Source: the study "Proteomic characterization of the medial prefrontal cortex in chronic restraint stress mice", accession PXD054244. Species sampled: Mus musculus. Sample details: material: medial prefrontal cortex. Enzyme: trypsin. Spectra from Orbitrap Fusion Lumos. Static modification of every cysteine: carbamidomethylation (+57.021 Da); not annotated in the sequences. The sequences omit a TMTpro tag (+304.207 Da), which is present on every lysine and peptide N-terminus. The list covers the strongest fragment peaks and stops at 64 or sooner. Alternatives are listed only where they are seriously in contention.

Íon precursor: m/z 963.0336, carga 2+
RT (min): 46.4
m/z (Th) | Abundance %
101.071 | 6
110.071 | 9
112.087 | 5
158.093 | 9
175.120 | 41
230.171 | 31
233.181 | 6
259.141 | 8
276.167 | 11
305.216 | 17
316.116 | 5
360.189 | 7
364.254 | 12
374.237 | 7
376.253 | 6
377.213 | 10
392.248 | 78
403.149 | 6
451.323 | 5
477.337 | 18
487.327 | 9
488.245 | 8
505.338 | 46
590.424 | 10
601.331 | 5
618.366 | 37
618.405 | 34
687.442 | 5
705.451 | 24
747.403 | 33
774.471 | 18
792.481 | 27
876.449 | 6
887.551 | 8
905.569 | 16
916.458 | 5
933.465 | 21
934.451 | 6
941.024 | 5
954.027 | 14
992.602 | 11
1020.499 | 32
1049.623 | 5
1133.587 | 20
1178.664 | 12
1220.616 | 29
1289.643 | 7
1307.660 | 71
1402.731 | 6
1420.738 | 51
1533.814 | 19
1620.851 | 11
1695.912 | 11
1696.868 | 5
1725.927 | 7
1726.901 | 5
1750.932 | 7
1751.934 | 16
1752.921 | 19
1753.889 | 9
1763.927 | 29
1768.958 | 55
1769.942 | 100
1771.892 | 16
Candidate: SILSSLSGEELQTTR - 99%
Calculated mass: 1924.0438 Da
Share of listed intensity explained: 66%
Backbone bonds with an ion: 13 of 14
Source protein: Protein FAM114A2 (Fam114a2, Q8VE88)
Protein positions: 262-276
Residues the ladder does not order: L11-Q12
Peak labels:
101.07: immonium Q
112.09: immonium R-NH3
158.09: y(1)-NH3
175.12: y(1)
259.14: y(2)-NH3
276.17: y(2)
305.22: whole tag
316.12: internal GEE
360.19: y(3)-NH3
364.25: a(1)
377.21: y(3)
392.25: b(1)
403.15: internal SGEE
477.34: a(2)
487.33: b(2)-H2O
488.25: y(4)-NH3
505.34: b(2)
590.42: a(3)
601.33: y(5)-NH3
618.37: y(5)
687.44: b(4)-H2O
705.45: b(4)
747.40: y(6)
774.47: b(5)-H2O
792.48: b(5)
876.45: y(7)
887.55: b(6)-H2O
905.57: b(6)
933.47: y(8)
954.03: parent-H2O(2+)
992.60: b(7)
1020.50: y(9)
1049.62: b(8)
1133.59: y(10)
1178.66: b(9)
1220.62: y(11)
1289.64: y(12)-H2O
1307.66: y(12)
1402.73: y(13)-H2O
1420.74: y(13)
1533.81: y(14)
1750.93: b(14)